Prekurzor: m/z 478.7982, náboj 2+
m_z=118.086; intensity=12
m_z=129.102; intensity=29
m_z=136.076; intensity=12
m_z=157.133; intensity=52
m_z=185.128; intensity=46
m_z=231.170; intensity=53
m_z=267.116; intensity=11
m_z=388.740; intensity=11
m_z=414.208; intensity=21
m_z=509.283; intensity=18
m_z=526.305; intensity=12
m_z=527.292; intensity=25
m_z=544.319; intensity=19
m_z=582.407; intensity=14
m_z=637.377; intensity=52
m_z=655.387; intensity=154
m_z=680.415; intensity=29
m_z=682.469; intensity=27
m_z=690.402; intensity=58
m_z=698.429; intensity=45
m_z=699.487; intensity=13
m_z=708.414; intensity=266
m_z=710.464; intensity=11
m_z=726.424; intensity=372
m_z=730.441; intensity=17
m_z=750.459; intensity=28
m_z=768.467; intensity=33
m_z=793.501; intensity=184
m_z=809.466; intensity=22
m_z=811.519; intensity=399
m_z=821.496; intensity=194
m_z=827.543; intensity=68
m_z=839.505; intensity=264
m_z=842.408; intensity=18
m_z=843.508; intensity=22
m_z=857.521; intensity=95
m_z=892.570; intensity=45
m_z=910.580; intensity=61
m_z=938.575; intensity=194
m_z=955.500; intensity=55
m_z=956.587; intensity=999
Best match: EQRLKAIV
How sure: high, 99%
Chemical formula: C42H77N13O12
Precursor error: +0.4 ppm
Explained intensity: 63%
Protein's organism: Homo sapiens
Measured neutral mass: 955.582 Da
Order not shown by the fragments: none
Labelled peaks:
m_z=118.086; intensity=12; ion=y(1)
m_z=129.102; intensity=29; ion=unknown
m_z=136.076; intensity=12; ion=unknown
m_z=157.133; intensity=52; ion=unknown
m_z=185.128; intensity=46; ion=unknown
m_z=231.170; intensity=53; ion=y(2)
m_z=267.116; intensity=11; ion=unknown
m_z=388.740; intensity=11; ion=unknown
m_z=414.208; intensity=21; ion=b(3)
m_z=509.283; intensity=18; ion=b(4)-H2O
m_z=526.305; intensity=12; ion=unknown
m_z=527.292; intensity=25; ion=b(4)
m_z=544.319; intensity=19; ion=unknown
m_z=582.407; intensity=14; ion=unknown
m_z=637.377; intensity=52; ion=b(5)-H2O
m_z=655.387; intensity=154; ion=b(5)
m_z=680.415; intensity=29; ion=unknown
m_z=682.469; intensity=27; ion=unknown
m_z=690.402; intensity=58; ion=unknown
m_z=698.429; intensity=45; ion=a(6)
m_z=699.487; intensity=13; ion=y(6)
m_z=708.414; intensity=266; ion=b(6)-H2O
m_z=710.464; intensity=11; ion=unknown
m_z=726.424; intensity=372; ion=b(6)
m_z=730.441; intensity=17; ion=unknown
m_z=750.459; intensity=28; ion=unknown
m_z=768.467; intensity=33; ion=unknown
m_z=793.501; intensity=184; ion=unknown
m_z=809.466; intensity=22; ion=unknown
m_z=811.519; intensity=399; ion=unknown
m_z=821.496; intensity=194; ion=b(7)-H2O
m_z=827.543; intensity=68; ion=y(7)
m_z=839.505; intensity=264; ion=b(7)
m_z=842.408; intensity=18; ion=unknown
m_z=843.508; intensity=22; ion=unknown
m_z=857.521; intensity=95; ion=unknown
m_z=892.570; intensity=45; ion=unknown
m_z=910.580; intensity=61; ion=unknown
m_z=938.575; intensity=194; ion=unknown
m_z=955.500; intensity=55; ion=unknown
m_z=956.587; intensity=999; ion=parent

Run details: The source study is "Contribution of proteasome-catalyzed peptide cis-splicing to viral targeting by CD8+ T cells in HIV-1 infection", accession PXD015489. The sample was obtained from Homo sapiens. Experimental condition: strain: C8166; material: T cell line cells; treatment: HIV-1 IIIB infection; extract: HLA class I-bound peptides (W6/32 immunoprecipitation). Note that the peptides were measured with no protease digestion. Recorded on Orbitrap Fusion Lumos.